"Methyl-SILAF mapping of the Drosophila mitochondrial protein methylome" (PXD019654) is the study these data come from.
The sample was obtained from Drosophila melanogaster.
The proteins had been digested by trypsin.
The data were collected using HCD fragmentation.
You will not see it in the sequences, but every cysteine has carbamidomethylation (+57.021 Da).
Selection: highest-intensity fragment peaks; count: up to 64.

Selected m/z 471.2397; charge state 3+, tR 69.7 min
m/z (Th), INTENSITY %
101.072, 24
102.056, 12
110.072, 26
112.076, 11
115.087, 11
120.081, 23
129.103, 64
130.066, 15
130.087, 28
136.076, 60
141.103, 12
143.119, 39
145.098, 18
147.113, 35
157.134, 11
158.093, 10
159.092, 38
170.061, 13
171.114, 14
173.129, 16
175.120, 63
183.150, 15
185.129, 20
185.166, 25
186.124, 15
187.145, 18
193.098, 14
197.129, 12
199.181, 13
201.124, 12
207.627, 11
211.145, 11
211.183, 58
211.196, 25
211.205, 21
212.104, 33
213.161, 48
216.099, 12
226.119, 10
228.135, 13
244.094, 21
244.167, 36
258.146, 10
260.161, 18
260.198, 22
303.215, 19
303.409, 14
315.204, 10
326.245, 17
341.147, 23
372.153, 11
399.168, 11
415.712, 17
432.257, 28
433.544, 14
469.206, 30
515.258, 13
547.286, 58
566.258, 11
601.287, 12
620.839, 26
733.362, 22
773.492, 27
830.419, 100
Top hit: LPNEQPWDEKR
How sure: secure
Mass error: +5.7 ppm; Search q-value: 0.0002; Source protein: Large ribosomal subunit protein uL18m (mRpL18, Q9XY36); Residues: 158-168; Observed mass: 1410.697 Da; Residues whose order the peaks leave open: N3-Q5
Peaks accounted for:
y1: 175.12
y2: 303.22
y3: 432.26
y4: 547.29
y5: 733.36
y6: 830.42
y6(2+): 415.71
y9(2+): 601.29
y10(3+): 433.54
b2: 211.15
y1-NH3: 158.09
y3-H2O(2+): 207.63
a2: 183.15
int PNE: 341.15
int NEQ: 372.15
int PWD: 399.17
int PNEQ: 469.21
int PNEQP: 566.26
immonium Q: 101.07
immonium E: 102.06
immonium W: 159.09